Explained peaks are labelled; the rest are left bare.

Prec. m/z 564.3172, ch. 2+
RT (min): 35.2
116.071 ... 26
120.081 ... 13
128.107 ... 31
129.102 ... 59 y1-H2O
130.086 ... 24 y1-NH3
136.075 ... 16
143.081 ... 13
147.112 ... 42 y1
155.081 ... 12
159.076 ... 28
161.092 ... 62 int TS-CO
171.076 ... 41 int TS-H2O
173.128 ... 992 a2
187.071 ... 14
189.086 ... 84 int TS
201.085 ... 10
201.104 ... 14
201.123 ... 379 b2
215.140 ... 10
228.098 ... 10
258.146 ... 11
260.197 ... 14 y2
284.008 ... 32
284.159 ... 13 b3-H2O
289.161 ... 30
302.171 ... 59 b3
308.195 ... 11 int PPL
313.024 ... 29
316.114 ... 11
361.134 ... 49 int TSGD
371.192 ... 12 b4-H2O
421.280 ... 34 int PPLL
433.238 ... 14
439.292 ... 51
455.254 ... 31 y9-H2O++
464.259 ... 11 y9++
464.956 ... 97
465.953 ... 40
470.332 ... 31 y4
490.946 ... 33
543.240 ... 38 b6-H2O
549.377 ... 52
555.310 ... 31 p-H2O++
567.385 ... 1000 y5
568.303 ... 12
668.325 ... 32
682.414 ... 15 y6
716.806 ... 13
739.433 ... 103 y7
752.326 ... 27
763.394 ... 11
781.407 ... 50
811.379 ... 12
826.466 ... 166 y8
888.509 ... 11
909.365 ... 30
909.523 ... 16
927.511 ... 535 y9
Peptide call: TVTSGDPPLLK
Reliability: almost certain
Alternative assignments: none found
PTMs: none | Chemical formula: C50H86N12O17 | Calculated mass: 1126.6234 Da | Matched intensity: 83% | Bonds covered: 8 of 10 | Taxon: Homo sapiens | Precursor neutral mass: 1126.620 Da | Residues whose order the peaks leave open: T1-V2, P8-L9

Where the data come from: The sample under study is from Homo sapiens. Fragmentation type: HCD.